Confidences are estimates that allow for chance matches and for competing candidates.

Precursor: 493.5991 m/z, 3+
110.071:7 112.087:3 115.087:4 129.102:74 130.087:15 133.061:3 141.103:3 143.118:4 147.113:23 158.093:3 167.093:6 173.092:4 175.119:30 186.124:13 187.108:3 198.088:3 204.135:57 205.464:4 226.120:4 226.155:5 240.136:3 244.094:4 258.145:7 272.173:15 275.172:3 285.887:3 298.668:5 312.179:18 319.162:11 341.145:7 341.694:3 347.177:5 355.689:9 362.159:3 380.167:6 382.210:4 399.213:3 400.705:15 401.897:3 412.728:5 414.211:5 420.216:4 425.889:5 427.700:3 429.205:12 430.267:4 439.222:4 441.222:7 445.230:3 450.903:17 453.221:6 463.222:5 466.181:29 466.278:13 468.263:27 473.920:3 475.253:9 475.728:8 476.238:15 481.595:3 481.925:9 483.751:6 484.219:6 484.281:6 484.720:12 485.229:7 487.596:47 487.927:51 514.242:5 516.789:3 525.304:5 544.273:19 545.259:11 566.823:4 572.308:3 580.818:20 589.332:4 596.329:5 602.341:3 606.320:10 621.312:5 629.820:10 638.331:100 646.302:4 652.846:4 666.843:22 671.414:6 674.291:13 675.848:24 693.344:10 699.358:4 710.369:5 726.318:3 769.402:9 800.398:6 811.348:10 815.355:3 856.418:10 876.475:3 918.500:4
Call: RRPE(+57.02)NPKPQDGK (confidence 0.55) or (+57.02)-RRPENPKPQDGK (confidence 0.15) or none of these (confidence 0.30)
The fragments leave the site open.
Measured neutral mass: 1477.775 Da
Ion assignments (best match): b10^2 = 638.33; y1-18 = 129.10; y2 = 204.14; parent-17^3 = 487.93; parent-18^3 = 487.60; b7^2 = 468.26; y1 = 147.11; b11^2 = 666.84; b9^2 = 580.82; y5 = 544.27; y1-17 = 130.09; y2-18 = 186.12; y3 = 319.16; b10-17^2 = 629.82; b5-17 = 693.34; b5^2 = 355.69; internal PQD = 341.15; internal PK = 226.16; b5 = 710.37; b4^2 = 298.67; b5-17^2 = 347.18; b4 = 596.33; internal QD = 244.09; b7-17 = 918.50; y11-18^2 = 652.85; internal PQ = 226.12; b9-17^2 = 572.31; immonium R-17 = 112.09; b8^2 = 516.79; y2-17 = 187.11

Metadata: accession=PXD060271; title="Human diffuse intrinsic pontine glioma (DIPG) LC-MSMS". The biological source of the sample is Homo sapiens. The digest was prepared with trypsin. How were the spectra acquired? On Q Exactive HF, using HCD.